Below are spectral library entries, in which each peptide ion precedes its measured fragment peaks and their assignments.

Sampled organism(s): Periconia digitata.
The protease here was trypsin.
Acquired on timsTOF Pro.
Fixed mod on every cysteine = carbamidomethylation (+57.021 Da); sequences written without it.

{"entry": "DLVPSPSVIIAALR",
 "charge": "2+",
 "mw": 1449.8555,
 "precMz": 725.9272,
 "ms2": [[201.119,1.6,"a2"],[229.113,3.4,"b2"],[430.272,1.5,"y4"],[470.801,1.6],[505.303,1.4,"y10-NH3++"],[512.266,1.7,"b5"],[513.805,1.6],[543.359,3.6,"y5"],[581.342,4.8],[656.439,6.0,"y6"],[657.360,1.2],[755.507,2.4,"y7"],[765.438,1.9],[842.541,3.8,"y8"],[844.542,1.1],[939.592,33.8,"y9"],[942.609,1.1],[1026.635,3.5,"y10"],[1105.672,4.7,"y11-H2O"],[1123.677,100.0,"y11"],[1222.767,11.8,"y12"]]}
Confidence: 99%

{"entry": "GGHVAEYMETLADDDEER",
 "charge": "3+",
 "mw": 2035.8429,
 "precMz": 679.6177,
 "ms2": [[326.168,3.3],[344.658,4.6],[368.161,4.6],[423.219,4.9],[433.199,2.8,"y3"],[448.693,2.6],[450.703,3.4],[473.210,3.9],[481.701,3.4,"y8++"],[482.196,4.7],[488.699,4.2],[490.274,4.3],[500.234,3.6],[533.231,5.1],[540.747,3.8],[549.222,5.9],[551.257,12.8,"b6"],[558.254,4.0],[586.262,3.2],[595.763,3.9],[599.273,4.1],[609.676,6.5],[614.203,4.8],[623.307,5.2],[626.210,4.0],[628.343,2.7],[631.285,3.3],[638.321,4.3],[649.315,4.3],[656.254,4.2],[663.264,16.3,"y5"],[664.334,4.1],[667.615,4.9],[673.797,4.3],[686.316,3.4],[714.311,9.8,"b7"],[747.360,2.3],[777.302,4.6],[778.279,51.9,"y6"],[789.879,3.6],[817.339,3.5],[832.312,4.7,"y7-NH3"],[845.363,8.9,"b8"],[849.318,100.0,"y7"],[851.313,3.3],[868.403,4.4],[912.474,2.6],[962.393,15.1,"y8"],[963.545,2.6],[964.409,3.7],[974.404,22.5,"b9"],[1042.466,3.9],[1047.469,2.9],[1057.443,33.0,"b10-H2O"],[1058.650,3.3],[1059.430,3.1],[1063.450,2.9,"y9"],[1064.452,10.4],[1075.439,24.7,"b10"],[1076.441,35.6],[1143.512,10.1],[1156.470,9.0],[1170.516,43.6,"b11-H2O"],[2018.811,11.1]]}
Confidence: 99%